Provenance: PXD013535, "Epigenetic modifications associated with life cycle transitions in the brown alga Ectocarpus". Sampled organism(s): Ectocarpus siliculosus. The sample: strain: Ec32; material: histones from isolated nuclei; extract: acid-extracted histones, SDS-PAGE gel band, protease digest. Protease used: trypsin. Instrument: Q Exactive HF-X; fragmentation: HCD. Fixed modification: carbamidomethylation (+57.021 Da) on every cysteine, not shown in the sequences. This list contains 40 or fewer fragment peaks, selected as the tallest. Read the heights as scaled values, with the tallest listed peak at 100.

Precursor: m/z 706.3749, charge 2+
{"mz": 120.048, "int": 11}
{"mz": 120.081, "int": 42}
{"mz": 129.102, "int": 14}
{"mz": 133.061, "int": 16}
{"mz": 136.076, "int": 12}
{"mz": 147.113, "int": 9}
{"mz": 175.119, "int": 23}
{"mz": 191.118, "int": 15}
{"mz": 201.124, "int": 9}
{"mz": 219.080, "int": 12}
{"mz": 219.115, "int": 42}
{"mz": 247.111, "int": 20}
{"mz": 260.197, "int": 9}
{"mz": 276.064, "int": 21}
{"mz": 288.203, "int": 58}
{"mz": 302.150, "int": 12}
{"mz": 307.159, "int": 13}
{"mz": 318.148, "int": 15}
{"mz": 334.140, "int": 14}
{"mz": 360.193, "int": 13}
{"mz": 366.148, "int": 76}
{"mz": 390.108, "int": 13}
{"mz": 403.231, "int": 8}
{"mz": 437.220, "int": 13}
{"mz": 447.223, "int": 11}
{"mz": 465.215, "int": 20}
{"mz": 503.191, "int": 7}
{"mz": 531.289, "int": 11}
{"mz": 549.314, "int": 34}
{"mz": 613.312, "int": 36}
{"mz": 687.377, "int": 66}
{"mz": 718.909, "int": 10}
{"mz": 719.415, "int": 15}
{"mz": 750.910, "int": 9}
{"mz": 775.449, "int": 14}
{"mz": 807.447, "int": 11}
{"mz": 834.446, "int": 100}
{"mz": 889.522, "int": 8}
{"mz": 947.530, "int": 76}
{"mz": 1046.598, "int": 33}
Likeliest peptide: FAM[Oxidation]VLFGVQDLR (prob. 0.99)
Modifications: oxidation on M3
Molecular formula: C65H102N16O17S
Monoisotopic mass: 1410.7330 Da
Mass error: +1.6 ppm
Bonds covered: 9 of 11
Order not shown by the fragments: F1-A2, G7-V8
Assignments: y7 (834.446), b3 (366.148), y8 (947.530), y6 (687.377), y2 (288.203), b2 (219.115), F immonium (120.081), y9 (1046.598), y1 (175.119), b4 (465.215), internal M[Oxidation]V (247.111), a2 (191.118), internal AM[Oxidation]V (318.148), internal M[Oxidation]VL (360.193), a4 (437.220), internal AM[Oxidation] (219.080), b3-CH4SO (302.150), y4 (531.289), y3 (403.231)